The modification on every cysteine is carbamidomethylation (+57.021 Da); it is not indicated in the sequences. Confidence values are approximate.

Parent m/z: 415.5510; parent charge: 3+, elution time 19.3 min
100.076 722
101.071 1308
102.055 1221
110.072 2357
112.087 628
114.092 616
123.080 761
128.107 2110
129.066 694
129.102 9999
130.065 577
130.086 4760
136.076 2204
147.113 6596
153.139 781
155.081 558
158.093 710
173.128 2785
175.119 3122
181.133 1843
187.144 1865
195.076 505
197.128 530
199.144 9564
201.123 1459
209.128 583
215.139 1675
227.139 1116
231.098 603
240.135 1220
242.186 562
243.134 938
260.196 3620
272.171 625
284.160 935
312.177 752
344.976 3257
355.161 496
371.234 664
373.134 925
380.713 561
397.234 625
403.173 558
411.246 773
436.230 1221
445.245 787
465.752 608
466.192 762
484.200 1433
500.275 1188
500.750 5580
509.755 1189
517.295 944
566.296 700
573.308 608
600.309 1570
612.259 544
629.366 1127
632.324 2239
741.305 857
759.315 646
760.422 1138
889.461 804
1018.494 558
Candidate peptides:
1. [+42.0106]-AIEEKDQEIK [99%]
Molecular formula: C53H89N13O21
Share of listed intensity explained: 57%
Bonds covered: 8 of 9
From protein: Mitogen-activated protein kinase kinase kinase 5 (MAP3K5, Q99683)
Taxon: Homo sapiens
Observed mass: 1243.631 Da
Stretches of unproven order: Q7-E8
Fragment ions: 129.102 = y1-H2O, 199.144 = a2, 147.113 = y1, 500.750 = y8-H2O^2, 130.086 = y1-NH3, 260.196 = y2, 632.324 = y5, 215.139 = internal IE-CO, 101.071 = immonium Q, 436.230 = y7-H2O^2, 102.055 = immonium E, 509.755 = y8^2, 500.275 = y4-NH3, 760.422 = y6, 227.139 = b2, 517.295 = y4, 243.134 = internal IE, 373.134 = internal DQE, 889.461 = y7, 566.296 = y9^2, 209.128 = b2-H2O, 242.186 = y2-H2O, 380.713 = y6^2

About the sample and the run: The sample was obtained from Homo sapiens. Conditions of this sample: tag: HA. Peptides were generated by digestion with trypsin. The spectra were recorded with HCD fragmentation.